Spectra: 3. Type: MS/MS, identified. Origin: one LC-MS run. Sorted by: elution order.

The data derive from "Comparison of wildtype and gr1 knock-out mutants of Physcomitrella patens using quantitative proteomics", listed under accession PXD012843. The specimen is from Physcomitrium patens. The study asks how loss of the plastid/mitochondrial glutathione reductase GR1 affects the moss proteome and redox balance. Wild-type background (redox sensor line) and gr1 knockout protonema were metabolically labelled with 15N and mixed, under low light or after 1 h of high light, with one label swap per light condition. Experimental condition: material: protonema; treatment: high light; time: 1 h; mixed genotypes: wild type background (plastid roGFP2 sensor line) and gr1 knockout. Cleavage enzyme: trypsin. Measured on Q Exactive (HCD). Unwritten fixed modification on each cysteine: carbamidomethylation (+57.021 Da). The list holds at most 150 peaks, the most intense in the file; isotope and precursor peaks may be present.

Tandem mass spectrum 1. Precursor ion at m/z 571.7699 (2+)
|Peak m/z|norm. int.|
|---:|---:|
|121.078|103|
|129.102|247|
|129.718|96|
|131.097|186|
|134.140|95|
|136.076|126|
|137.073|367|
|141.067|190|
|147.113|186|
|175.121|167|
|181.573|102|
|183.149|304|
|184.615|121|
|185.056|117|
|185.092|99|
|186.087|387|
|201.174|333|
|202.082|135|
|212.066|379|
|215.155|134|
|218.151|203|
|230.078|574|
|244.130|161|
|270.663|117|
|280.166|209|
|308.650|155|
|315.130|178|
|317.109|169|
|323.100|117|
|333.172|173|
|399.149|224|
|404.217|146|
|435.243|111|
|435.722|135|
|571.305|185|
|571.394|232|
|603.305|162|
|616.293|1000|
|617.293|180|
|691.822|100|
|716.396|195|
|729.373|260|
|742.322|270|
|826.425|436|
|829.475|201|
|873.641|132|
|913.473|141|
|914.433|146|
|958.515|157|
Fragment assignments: y1 +K at 147.113, y2 +A at 218.151, y3 +D at 333.172, y4 +A at 404.217, y6 +PD at 616.293, y6++ at 308.650, y7 +L at 729.373, y8 +P at 826.425, y9 +S at 913.473, b2 +DN at 230.078, b3 +S at 317.109, y1-H2O at 129.102, b2-H2O at 212.066, a2 at 202.082, int(SP) at 185.092, int(PDAD) at 399.149, y6 isotope at 617.293
Interpretation: DNSPLPDADAK [firm, 99%]
Chemical formula: C47H75N13O20; Precursor mass error: +0.1 ppm; Bonds covered: 8 of 10; Measured neutral mass: 1141.525 Da

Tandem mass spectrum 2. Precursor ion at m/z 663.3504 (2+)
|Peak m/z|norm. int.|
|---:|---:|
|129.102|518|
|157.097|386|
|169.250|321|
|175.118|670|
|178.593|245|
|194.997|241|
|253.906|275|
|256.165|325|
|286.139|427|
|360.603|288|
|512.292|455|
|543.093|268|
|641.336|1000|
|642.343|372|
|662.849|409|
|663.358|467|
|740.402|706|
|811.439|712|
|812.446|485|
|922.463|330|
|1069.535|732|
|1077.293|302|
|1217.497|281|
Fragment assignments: y1 +R at 175.118, y4 +TVH at 512.292, y5 +E at 641.336, y6 +V at 740.402, y7 +A at 811.439, b2 +VG at 157.097, b3 +V at 256.165, y8-H2O at 922.463, a2 at 129.102, precursor++ at 662.849, int(GVE) at 286.139, y5 isotope at 642.343, y7 isotope at 812.446
Interpretation: VGVEEAVETVHR at M+1 [firm, 99%]
Chemical formula: C56H93N17O20; Bonds covered: 7 of 11; Measured neutral mass: 1324.686 Da (M+1 peak)

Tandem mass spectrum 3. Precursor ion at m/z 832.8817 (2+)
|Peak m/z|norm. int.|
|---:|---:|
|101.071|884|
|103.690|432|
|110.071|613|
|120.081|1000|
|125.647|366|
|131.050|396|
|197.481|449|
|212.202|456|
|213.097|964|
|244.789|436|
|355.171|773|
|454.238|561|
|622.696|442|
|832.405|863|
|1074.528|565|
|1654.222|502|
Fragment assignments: y2 +HG at 213.097, y4 +AA at 355.171, y5 +V at 454.238, y10 at 1074.528, immonium Q at 101.071, immonium H at 110.071, immonium F at 120.081
Interpretation: FGQEEETYNIVAAHG [good, 90%]
Chemical formula: C73H105N19O26; Precursor mass error: +0.6 ppm; Bonds covered: 4 of 14; Measured neutral mass: 1663.749 Da